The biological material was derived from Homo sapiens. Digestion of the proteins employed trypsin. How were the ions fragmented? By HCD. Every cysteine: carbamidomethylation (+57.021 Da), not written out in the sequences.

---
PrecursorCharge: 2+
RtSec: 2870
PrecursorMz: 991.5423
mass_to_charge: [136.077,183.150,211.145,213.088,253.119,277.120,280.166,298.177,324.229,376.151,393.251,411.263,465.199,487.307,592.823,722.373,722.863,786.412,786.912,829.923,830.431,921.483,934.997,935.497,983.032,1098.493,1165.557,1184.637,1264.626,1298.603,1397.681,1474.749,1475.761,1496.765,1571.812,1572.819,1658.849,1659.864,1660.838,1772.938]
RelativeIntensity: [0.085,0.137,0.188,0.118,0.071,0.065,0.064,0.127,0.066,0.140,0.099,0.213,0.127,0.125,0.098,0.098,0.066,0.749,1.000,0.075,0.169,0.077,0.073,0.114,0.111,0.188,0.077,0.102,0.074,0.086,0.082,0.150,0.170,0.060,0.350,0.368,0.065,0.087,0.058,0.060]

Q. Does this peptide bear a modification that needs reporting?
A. None.

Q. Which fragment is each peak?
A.
* 487.307 = y4
* 921.483 = y8
* 1165.557 = y10 +ED
* 1264.626 = y11 +V
* 1474.749 = y13 +PL
* 1571.812 = y14 +P
* 786.412 = y14^2+
* 1658.849 = y15 +S
* 829.923 = y15^2+
* 934.997 = y17^2+ +PL
* 211.145 = b2 +LP
* 324.229 = b3 +L
* 411.263 = b4 +S
* 393.251 = b4-18
* 183.150 = a2
* 983.032 = prec-17^2+
* 277.120 = FE internal
* 280.166 = PLS-18 internal
* 298.177 = PLS internal
* 786.912 = y14^2+ M+1
* 935.497 = y17^2+ M+1
* 1475.761 = y13 M+1
* 1572.819 = y14 M+1
* 1659.864 = y15 M+1

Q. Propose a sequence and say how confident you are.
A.
1) LPLSPPLVEDSAFEPSRK - 0.99

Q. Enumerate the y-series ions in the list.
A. y4, y8, y10, y11, y13, y14, y15 and y17.

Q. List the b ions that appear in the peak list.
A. b2, b3 and b4.